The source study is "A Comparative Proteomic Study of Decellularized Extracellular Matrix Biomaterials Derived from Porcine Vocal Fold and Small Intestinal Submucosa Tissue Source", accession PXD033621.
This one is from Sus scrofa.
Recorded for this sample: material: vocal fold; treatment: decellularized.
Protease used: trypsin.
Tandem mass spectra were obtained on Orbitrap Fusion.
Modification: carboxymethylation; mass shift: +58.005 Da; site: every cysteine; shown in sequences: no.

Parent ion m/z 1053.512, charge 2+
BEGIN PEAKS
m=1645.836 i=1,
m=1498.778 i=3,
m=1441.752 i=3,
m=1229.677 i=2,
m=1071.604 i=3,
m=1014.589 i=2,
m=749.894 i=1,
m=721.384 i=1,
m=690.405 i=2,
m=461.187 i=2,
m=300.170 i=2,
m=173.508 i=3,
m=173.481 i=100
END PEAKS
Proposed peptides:
- IWCFGPDGTGPNILTDITK | fairly confident
Modified residues: only the fixed ones
Elemental formula: C95H144N22O30S
Theoretical neutral mass: 2105.0139 Da
Share of listed intensity explained: 17%
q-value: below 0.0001
Fragment annotation: 1071.604: y10 | 1441.752: y14 | 1498.778: y15 | 300.170: b2 | 461.187: b3 | 1229.677: y12 | 690.405: y6 | 1014.589: y9 | 721.384: y14++ | 1645.836: y16 | 749.894: y15++